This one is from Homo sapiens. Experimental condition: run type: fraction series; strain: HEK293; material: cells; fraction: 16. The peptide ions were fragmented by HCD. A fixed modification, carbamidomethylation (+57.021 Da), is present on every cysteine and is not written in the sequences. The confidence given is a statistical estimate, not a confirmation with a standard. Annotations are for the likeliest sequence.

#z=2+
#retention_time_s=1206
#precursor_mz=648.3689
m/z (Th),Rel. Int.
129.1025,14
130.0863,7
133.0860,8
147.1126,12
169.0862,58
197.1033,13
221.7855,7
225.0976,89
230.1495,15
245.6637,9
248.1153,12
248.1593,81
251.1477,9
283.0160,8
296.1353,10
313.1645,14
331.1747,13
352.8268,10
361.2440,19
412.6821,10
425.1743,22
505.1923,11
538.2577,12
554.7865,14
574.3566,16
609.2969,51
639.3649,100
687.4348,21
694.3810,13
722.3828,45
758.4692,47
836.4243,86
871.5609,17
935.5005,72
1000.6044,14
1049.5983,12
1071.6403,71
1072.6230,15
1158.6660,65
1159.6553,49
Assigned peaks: 147.11 is y1, 248.16 is y2, 361.24 is y3, 574.36 is y5, 687.43 is y6, 758.47 is y7, 871.56 is y8, 1000.60 is y9, 1071.64 is y10, 1158.67 is y11, 225.10 is b2, 296.14 is b3, 425.17 is b4, 538.26 is b5, 609.30 is b6, 722.38 is b7, 836.42 is b8, 935.50 is b9, 129.10 is y1-H2O, 130.09 is y1-NH3, 230.15 is y2-H2O, 197.10 is a2, 639.36 is prec-H2O^2+
Call: HSAELALNVITK, 0.99
Theoretical neutral mass: 1294.7245 Da
Precursor error: -1.0 ppm
Cleavages seen: 11 of 11
Source protein: Cyclin-H (CCNH, P51946)
Protein positions: 281-292
Organism: Homo sapiens